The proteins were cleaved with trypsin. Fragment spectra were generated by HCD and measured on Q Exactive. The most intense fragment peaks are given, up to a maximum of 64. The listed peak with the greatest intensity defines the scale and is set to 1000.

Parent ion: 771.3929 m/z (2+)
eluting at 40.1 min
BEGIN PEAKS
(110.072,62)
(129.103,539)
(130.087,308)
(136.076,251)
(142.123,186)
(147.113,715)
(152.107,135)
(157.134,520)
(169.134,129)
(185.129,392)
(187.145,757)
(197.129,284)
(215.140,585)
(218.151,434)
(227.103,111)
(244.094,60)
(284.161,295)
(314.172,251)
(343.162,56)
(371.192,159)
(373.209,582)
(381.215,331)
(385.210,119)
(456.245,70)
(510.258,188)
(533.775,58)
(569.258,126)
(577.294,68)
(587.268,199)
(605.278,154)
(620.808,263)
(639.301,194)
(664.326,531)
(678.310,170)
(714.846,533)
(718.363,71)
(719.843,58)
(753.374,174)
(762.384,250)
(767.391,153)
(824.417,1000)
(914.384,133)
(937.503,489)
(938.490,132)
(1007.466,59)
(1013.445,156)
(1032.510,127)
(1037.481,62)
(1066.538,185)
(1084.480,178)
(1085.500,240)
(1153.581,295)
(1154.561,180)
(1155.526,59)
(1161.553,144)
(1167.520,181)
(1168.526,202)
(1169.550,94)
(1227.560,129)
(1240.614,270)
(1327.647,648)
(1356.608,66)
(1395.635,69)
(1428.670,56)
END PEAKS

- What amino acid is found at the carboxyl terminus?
  That is lysine (K).

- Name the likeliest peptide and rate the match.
  LTSSSEIGKEEYAK, 0.99

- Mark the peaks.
  * 147.11 = y1
* 218.15 = y2
* 381.22 = y3
* 510.26 = y4
* 639.30 = y5
* 767.39 = y6
* 824.42 = y7
* 937.50 = y8
* 1066.54 = y9
* 533.78 = y9^2+
* 1153.58 = y10
* 577.29 = y10^2+
* 1240.61 = y11
* 620.81 = y11^2+
* 1327.65 = y12
* 664.33 = y12^2+
* 1428.67 = y13
* 714.85 = y13^2+
* 215.14 = b2
* 605.28 = b6
* 718.36 = b7
* 1032.51 = b10
* 1161.55 = b11
* 129.10 = y1-H2O
* 130.09 = y1-NH3
* 197.13 = b2-H2O
* 284.16 = b3-H2O
* 371.19 = b4-H2O
* 587.27 = b6-H2O
* 187.15 = a2
* 762.38 = prec-H2O^2+
* 136.08 = immonium Y

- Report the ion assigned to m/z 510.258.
  Ion: y4. m/z: 510.258. Corresponds to the last 4 residues (EYAK), charge 1+.